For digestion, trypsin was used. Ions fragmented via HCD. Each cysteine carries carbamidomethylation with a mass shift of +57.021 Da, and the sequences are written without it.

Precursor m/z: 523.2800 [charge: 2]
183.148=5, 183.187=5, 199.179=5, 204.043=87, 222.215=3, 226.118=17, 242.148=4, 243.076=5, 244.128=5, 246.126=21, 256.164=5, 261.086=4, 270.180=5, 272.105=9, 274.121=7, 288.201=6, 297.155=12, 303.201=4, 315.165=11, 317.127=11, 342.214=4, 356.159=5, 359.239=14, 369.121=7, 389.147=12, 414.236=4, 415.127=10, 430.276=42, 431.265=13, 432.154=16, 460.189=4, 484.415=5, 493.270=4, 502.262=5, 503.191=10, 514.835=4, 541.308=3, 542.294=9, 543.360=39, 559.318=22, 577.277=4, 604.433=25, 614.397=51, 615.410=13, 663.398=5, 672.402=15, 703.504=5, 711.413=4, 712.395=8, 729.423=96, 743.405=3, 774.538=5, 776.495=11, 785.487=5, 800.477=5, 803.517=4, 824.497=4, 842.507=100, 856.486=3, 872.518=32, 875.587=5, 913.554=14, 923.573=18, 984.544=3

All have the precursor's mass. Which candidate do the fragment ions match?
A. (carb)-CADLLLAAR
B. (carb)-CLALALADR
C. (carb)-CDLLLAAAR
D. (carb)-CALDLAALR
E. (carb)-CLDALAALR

Best fit: E

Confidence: probable, 90%
Fragment assignments: 204.043 b1; 256.164 internal ALA; 288.201 y2; 317.127 b2; 342.214 y3-NH3; 359.239 y3; 430.276 y4; 432.154 b3; 503.191 b4; 543.360 y5; 614.397 y6; 711.413 y7-H2O; 712.395 y7-NH3; 729.423 y7; 824.497 y8-H2O; 842.507 y8